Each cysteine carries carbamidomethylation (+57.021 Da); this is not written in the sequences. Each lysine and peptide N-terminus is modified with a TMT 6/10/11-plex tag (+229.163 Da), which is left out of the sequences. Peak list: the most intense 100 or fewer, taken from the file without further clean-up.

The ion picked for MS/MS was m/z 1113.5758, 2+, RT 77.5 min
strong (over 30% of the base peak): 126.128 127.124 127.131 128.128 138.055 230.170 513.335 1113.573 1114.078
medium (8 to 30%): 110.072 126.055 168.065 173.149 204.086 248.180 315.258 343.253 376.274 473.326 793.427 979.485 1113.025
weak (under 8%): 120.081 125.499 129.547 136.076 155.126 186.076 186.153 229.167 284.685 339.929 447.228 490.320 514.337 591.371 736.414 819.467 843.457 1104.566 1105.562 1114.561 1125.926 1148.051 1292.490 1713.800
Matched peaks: y1 376.274, y2 513.335, y5 843.457, b1 343.253, b2 490.320, b3 591.371, b5 793.427, b7 979.485, b14 1713.800, a1 315.258, precursor-H2O²⁺ 1104.566, precursor²⁺ 1113.573, Imm-H 110.072, Imm-F 120.081, whole tag 230.170, reporter ion 126.128, reporter ion 127.124, reporter ion 127.131, reporter ion 128.128, y2 iso1 514.337, precursor²⁺ iso1 1114.078
Sequence: IFTSDADFSGITNDHK (high)
Formula: C93[13C]8H154N22[15N]2O32; Monoisotopic mass: 2225.1370 Da; Error: +0.0 ppm; Explained intensity: 77%; Cleavages seen: 8 of 15; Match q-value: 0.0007; Protein match: Endopin 2C (Q32T06); Species: Bos taurus; Neutral mass: 2225.137 Da; Residues whose order the peaks leave open: S4-D5, A6-D7, F8-I11, T12-D14

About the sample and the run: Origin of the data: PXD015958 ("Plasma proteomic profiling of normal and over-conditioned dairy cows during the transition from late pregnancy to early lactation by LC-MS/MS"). Sample: Bos taurus. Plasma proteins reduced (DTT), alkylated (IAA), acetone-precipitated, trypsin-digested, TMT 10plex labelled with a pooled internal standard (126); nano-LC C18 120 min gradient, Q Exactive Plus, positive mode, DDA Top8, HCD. Recorded for this sample: strain: Holstein; material: blood plasma. Enzyme: trypsin. The instrument was Q Exactive Plus.